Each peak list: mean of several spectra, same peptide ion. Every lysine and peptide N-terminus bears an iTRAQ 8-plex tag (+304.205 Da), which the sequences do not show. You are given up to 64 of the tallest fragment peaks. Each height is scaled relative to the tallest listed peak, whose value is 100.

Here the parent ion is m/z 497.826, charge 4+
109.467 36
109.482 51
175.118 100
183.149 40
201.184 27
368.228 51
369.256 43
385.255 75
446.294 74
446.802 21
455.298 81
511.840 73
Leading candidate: KATLVVGNVLPLR
Confidence: fairly confident, 90%
Modified residues: only the fixed ones
Elemental formula: C77[13C]14H162N24[15N]2O22
Calculated monoisotopic mass: 1987.2767 Da
Intensity explained: 77%
Backbone bonds with an ion: 5 of 12
Order not shown by the fragments: A2-T3, V5-L10, P11-L12
Matched peaks:
  175.118 y1
  368.228 y3-NH3
  369.256 b1^2
  385.255 y3
  446.294 b3-H2O^2
  446.802 b3-H2O^2 M+1
  455.298 b3^2
  511.840 b4^2

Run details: This one is from Arabidopsis thaliana. MS2 fragmentation method: HCD.